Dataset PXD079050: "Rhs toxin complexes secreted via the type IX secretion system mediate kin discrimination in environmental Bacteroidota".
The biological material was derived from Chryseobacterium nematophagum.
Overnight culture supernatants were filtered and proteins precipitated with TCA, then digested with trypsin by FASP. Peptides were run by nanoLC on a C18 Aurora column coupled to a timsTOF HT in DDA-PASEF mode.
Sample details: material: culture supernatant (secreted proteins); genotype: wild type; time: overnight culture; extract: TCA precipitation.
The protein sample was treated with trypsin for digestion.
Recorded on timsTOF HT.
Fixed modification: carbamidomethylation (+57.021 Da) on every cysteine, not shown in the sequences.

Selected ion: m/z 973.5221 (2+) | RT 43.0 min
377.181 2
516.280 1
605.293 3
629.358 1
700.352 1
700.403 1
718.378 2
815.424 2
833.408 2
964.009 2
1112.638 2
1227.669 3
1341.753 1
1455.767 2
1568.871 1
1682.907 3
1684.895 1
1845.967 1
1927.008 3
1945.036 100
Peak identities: 516.280 [y5] | 629.358 [y6] | 700.403 [y7] | 1112.638 [y11] | 1227.669 [y12] | 1455.767 [y14] | 1568.871 [y15] | 1682.907 [y16] | 1845.967 [y17] | 377.181 [b3] | 605.293 [b5] | 718.378 [b6] | 833.408 [b7] | 964.009 [precursor-H2O++] | 1945.036 [precursor]
Peptide matches:
* VYNLDIN(deam)GLKNALSNAPK picked at isotope +1, probable
Modified residues: deamidation on N7; Monoisotopic mass: 1944.0316 Da; Intensity explained: 93%; Neutral mass: 1945.030 Da (M+1 peak); Residues the ladder does not order: G8-N11, S14-K18